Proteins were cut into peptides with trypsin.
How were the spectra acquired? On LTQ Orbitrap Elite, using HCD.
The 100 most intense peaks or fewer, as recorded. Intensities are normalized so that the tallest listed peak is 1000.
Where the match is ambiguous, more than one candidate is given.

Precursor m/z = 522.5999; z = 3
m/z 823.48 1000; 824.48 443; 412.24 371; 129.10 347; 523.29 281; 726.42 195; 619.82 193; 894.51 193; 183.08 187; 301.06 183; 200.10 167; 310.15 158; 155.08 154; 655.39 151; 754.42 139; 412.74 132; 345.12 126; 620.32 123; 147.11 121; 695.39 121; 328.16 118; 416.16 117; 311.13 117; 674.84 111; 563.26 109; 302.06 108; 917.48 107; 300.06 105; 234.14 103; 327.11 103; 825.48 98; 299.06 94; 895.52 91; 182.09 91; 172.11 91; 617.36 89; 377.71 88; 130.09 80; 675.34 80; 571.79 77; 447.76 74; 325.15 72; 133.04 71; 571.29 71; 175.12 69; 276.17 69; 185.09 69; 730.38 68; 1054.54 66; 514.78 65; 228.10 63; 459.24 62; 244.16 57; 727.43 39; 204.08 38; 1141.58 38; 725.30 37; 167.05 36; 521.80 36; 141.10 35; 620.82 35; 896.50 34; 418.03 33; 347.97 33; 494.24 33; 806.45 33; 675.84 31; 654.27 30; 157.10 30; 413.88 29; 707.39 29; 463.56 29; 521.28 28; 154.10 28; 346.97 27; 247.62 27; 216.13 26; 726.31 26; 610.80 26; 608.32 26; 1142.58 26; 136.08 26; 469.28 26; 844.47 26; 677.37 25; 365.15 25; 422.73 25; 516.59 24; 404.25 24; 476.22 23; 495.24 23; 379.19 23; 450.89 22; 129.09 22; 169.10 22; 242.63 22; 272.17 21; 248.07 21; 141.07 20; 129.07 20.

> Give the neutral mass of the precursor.
1564.778 Da; that is (m/z − 1.00728) times 3.

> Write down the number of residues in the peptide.
Residues: 15.

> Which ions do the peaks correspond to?
129.10 (y1-18) | 130.09 (y1-17) | 133.04 (imm C(cam)) | 141.10 (int. AP-28) | 147.11 (y1) | 157.10 (int. PS-28) | 169.10 (int. AP) | 172.11 (a2) | 182.09 (b2-18) | 183.08 (b2-17) | 185.09 (int. PS) | 200.10 (b2) | 248.07 (int. SC[+57.0215]) | 276.17 (y5-17^2) | 310.15 (b3-18) | 311.13 (b3-17) | 327.11 (int. PSC[+57.0215]-18) | 328.16 (b3) | 345.12 (int. PSC[+57.0215]) | 412.24 (y8^2) | 412.74 (y8^2 iso1) | 416.16 (int. PSC[+57.0215]A) | 447.76 (y9^2) | 516.59 (p-18^3) | 571.29 (y11^2) | 571.79 (y11^2 iso1) | 619.82 (y12^2) | 620.32 (y12^2 iso1) | 620.82 (y12^2 iso2) | 654.27 (b6-18) | 655.39 (y6) | 674.84 (y13-18^2) | 675.34 (y13-18^2 iso1) | 675.84 (y13-18^2 iso2) | 725.30 (b7-18) | 726.31 (b7-18 iso1) | 726.42 (y7) | 727.43 (y7 iso1) | 806.45 (y8-17) | 823.48 (y8) | 824.48 (y8 iso1) | 825.48 (y8 iso2) | 894.51 (y9) | 895.52 (y9 iso1) | 1054.54 (y10) | 1141.58 (y11) | 1142.58 (y11 iso1)

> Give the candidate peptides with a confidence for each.
QAQPSC[+57.0215]APASRPPAK, near certain, 99%

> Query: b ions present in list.
b2 and b3.